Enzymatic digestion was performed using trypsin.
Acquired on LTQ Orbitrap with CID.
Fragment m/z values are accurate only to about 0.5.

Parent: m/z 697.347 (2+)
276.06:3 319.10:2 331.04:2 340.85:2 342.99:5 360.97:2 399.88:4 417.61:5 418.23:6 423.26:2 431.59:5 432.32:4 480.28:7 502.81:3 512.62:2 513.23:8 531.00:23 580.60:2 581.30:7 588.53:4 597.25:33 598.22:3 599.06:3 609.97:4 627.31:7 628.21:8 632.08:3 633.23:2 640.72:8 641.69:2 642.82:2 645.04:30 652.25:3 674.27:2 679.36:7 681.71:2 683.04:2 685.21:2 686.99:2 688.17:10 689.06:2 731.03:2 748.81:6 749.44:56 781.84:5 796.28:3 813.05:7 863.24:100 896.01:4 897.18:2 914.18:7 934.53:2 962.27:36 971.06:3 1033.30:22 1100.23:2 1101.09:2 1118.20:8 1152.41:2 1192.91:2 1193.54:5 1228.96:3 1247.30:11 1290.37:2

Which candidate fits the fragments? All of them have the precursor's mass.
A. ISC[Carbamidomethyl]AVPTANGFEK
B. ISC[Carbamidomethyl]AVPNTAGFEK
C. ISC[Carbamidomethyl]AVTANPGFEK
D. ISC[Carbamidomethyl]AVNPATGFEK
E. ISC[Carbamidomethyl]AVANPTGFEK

Best fit: D
b and y ions matched: 17 for A, 18 for B, 17 for C, 21 for D and 18 for E.

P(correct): 99%
What each peak is:
276.06  y2 +EK
652.25  y6
863.24  y8 +NP
962.27  y9 +V
1033.30  y10 +A
597.25  y11²⁺ +C[Carbamidomethyl]
640.72  y12²⁺ +S
360.97  b3 +ISC[Carbamidomethyl]
531.00  b5 +AV
645.04  b6 +N
813.05  b8 +PA
914.18  b9 +T
1118.20  b11 +GF
1247.30  b12 +E
342.99  b3-H2O
796.28  b8-NH3
688.17  precursor-H2O²⁺